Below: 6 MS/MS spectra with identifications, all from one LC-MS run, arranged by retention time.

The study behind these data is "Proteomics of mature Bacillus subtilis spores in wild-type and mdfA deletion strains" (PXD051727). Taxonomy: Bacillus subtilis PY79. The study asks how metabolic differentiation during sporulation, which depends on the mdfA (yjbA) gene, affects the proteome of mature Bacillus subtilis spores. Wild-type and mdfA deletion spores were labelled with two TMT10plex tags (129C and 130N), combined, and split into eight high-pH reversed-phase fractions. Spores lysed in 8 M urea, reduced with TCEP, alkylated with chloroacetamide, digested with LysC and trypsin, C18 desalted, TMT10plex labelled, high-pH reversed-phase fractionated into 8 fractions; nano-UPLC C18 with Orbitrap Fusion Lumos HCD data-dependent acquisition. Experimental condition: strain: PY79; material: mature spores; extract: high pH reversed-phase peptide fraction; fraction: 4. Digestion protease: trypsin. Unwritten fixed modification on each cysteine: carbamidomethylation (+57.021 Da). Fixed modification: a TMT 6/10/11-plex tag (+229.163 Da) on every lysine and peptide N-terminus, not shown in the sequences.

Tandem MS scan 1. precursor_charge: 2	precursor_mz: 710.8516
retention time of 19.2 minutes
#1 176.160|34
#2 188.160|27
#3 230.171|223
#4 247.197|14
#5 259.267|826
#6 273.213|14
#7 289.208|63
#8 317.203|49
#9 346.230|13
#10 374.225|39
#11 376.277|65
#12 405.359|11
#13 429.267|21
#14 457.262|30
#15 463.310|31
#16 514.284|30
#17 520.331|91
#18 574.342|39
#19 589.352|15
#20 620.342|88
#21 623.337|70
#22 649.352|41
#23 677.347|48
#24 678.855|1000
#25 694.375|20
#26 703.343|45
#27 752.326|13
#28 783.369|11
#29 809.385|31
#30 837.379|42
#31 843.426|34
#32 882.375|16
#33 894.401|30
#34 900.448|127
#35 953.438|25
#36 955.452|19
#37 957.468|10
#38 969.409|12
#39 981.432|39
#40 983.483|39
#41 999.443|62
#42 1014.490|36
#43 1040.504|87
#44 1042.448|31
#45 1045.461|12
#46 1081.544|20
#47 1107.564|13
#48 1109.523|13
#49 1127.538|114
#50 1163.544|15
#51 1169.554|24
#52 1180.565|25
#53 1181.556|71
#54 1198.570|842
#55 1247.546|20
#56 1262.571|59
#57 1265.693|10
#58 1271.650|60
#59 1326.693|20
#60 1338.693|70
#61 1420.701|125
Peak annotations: {"intact tag": 230.171, "a1": 289.208, "b1": 317.203, "a2": 346.230, "b2": 374.225, "y1": 376.277, "b3-CH4SO": 457.262, "y2": 463.310, "b4-CH4SO": 514.284, "y3": 520.331, "b5-CH4SO": 677.347, "precursor-CH4SO++": 678.855, "b6-CH4SO": 837.379, "y5": 843.426, "b7-CH4SO": 894.401, "y6": 900.448, "b8-CH4SO": 981.432, "y7-CH4SO": 983.483, "y8-CH4SO": 1040.504, "precursor": 1420.701}
Sequence: SGM(+15.99)GYCGSK, probable
Matched intensity: 43%; Residues the ladder does not order: Y5-C6

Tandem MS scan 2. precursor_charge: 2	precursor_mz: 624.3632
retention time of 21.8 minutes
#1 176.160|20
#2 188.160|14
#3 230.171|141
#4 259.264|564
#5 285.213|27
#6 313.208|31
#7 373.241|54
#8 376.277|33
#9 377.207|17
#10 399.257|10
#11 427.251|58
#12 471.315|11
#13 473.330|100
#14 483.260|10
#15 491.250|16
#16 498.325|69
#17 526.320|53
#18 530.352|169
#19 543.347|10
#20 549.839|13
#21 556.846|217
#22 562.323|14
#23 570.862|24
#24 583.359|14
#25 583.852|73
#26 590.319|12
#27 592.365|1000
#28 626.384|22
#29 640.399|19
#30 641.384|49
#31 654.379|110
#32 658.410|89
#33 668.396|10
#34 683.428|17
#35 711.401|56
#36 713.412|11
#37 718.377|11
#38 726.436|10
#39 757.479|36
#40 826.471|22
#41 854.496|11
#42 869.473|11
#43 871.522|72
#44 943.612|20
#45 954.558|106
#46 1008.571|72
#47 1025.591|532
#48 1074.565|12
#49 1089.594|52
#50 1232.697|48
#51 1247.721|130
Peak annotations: {"intact tag": 230.171, "y1": 376.277, "b1": 377.207, "b2-CH4SO": 427.251, "y2": 473.330, "b2": 491.250, "b3-CH4SO": 526.320, "y3": 530.352, "a3": 562.323, "b3": 590.319, "precursor-CH4SO++": 592.365, "y4-H2O": 640.399, "y4-NH3": 641.384, "b4-CH4SO": 654.379, "y4": 658.410, "b5-CH4SO": 711.401, "b4": 718.377, "y5": 757.479, "y6-NH3": 854.496, "y6": 871.522, "precursor": 1247.721}
Sequence: M(+15.99)NVQGPK, probable
Matched intensity: 51%; Residues the ladder does not order: none

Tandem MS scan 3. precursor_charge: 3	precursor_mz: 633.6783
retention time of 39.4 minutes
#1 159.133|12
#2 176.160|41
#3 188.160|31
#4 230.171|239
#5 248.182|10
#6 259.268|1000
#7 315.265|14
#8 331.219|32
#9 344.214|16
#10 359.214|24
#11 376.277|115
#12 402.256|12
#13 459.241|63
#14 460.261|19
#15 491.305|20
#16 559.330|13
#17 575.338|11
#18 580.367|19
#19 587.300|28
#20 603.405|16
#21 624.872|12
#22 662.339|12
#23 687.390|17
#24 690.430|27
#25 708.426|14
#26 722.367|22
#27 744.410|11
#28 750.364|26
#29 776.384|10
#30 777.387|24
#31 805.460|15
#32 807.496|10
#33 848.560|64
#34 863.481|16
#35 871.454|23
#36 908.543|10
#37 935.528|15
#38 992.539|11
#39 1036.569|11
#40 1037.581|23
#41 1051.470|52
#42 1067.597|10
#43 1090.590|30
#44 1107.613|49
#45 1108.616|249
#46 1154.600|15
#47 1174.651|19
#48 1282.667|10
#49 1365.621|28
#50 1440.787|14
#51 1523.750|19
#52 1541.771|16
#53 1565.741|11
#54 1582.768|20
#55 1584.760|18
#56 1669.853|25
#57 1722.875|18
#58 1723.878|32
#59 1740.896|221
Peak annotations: {"intact tag": 230.171, "b1": 344.214, "y1": 376.277, "b2": 459.241, "y2": 491.305, "y5++": 575.338, "b3": 587.300, "a4": 722.367, "b4": 750.364, "y3": 848.560, "b6": 1051.470, "y7": 1440.787, "b8": 1523.750}
Sequence: NDQYWDKDK, probable
Matched intensity: 23%; Residues the ladder does not order: W5-D6
Likely co-fragmented peptide: ETVQGFK (2+), giving b2 460.261, b3 559.330, y3 580.367, b4 687.390, y4 708.426, b5 744.410, y5 807.496, y6 908.543

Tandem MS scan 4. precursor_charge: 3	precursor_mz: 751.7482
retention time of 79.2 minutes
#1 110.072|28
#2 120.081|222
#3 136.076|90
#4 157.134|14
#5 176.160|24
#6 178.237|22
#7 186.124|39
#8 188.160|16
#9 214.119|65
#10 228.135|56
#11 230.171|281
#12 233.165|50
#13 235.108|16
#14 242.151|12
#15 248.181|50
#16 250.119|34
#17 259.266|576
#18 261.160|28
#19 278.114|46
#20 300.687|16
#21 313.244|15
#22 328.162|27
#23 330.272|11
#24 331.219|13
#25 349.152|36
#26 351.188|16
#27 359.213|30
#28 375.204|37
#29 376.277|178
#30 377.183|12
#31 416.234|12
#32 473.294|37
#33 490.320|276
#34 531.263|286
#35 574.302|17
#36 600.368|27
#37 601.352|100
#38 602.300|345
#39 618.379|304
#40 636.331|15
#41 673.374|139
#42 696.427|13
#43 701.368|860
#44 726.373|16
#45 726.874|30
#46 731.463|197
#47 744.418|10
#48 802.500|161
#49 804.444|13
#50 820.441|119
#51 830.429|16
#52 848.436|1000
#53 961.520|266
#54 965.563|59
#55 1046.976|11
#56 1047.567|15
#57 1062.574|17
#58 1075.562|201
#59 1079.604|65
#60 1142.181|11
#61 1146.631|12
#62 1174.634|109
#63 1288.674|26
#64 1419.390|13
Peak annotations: {"imm. F": 120.081, "imm. Y": 136.076, "internal NV-CO": 186.124, "internal NV": 214.119, "internal IN": 228.135, "intact tag": 230.171, "internal FI-CO": 233.165, "internal YA": 235.108, "internal IQ": 242.151, "internal NY-CO": 250.119, "internal FI": 261.160, "internal NY": 278.114, "internal NVN": 328.162, "a1": 331.219, "internal NYA": 349.152, "b1": 359.213, "internal FIN": 375.204, "y1": 376.277, "internal VNY": 377.183, "b2": 416.234, "y2-NH3": 473.294, "y2": 490.320, "b3": 531.263, "a4": 574.302, "y3-H2O": 600.368, "y3-NH3": 601.352, "b4": 602.300, "y3": 618.379, "a5": 673.374, "b5": 701.368, "y4": 731.463, "y5": 802.500, "a6": 820.441, "b6-H2O": 830.429, "b6": 848.436, "b7": 961.520, "y6": 965.563, "a8": 1047.567, "y7-NH3": 1062.574, "b8": 1075.562, "y7": 1079.604, "a9": 1146.631, "b9": 1174.634, "b10": 1288.674}
Sequence: EGDAVFINVNYAIQNK, secure
Matched intensity: 87%; Residues the ladder does not order: none

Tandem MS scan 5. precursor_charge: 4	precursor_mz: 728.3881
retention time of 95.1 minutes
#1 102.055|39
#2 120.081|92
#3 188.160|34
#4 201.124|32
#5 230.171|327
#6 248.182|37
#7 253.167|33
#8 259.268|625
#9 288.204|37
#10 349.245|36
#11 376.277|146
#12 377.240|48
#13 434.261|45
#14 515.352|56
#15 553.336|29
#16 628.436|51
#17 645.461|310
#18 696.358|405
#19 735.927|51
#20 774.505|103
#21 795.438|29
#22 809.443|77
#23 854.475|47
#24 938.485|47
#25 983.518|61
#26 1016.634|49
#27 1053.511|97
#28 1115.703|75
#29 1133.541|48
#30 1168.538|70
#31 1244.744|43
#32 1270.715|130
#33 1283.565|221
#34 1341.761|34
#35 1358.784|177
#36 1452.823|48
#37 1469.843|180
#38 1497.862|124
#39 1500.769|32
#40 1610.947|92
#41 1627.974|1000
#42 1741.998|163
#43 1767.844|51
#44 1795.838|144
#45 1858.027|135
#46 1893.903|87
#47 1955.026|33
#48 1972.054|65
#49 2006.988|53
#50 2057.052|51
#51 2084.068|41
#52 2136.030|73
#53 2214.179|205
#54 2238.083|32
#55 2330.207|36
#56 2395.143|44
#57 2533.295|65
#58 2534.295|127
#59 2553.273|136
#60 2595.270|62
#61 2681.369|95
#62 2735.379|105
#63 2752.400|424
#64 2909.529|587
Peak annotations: {"imm. E": 102.055, "imm. F": 120.081, "intact tag": 230.171, "a1": 349.245, "y1": 376.277, "b1": 377.240, "b2": 434.261, "y2-NH3": 515.352, "a3": 553.336, "y3-NH3": 628.436, "y3": 645.461, "b4": 696.358, "y4": 774.505, "b5": 809.443, "b6": 938.485, "y6": 1016.634, "b7": 1053.511, "y7": 1115.703, "b17++": 1133.541, "b8": 1168.538, "y8": 1244.744, "b9": 1283.565, "y9-NH3": 1341.761, "y9": 1358.784, "y10-NH3": 1497.862, "y11-NH3": 1610.947, "y11": 1627.974, "a13": 1767.844, "b13": 1795.838, "y13": 1858.027, "y17": 2330.207, "y19": 2534.295}
Sequence: FGFDIEDDDIRNEVLEELRK, secure
Matched intensity: 54%; Residues the ladder does not order: I10-R11, L15-E16, L18-R19

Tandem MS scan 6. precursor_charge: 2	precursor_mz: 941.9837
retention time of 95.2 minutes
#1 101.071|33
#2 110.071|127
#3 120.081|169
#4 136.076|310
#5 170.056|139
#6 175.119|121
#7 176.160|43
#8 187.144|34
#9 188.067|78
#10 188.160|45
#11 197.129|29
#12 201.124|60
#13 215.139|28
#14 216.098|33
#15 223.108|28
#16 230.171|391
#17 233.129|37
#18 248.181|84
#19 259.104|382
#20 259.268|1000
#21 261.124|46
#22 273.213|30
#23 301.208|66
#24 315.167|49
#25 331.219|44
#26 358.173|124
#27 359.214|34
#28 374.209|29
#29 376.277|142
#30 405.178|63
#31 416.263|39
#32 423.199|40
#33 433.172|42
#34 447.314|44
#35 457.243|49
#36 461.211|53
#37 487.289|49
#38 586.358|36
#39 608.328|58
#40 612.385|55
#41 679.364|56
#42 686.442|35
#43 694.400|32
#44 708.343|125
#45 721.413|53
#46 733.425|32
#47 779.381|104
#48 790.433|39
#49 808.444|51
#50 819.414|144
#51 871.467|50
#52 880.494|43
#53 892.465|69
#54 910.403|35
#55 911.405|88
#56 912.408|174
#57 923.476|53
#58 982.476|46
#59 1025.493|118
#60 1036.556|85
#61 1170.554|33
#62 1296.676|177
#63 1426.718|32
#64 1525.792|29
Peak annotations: {"imm. Q": 101.071, "imm. F": 120.081, "y1": 175.119, "intact tag": 230.171, "a1": 273.213, "b1": 301.208, "y3": 416.263, "b2": 487.289, "b3": 586.358, "b4": 733.425, "b5": 880.494}
Sequence: AWVFFVEEDDQIR, probable
Matched intensity: 17%; Residues the ladder does not order: V6-D10, Q11-I12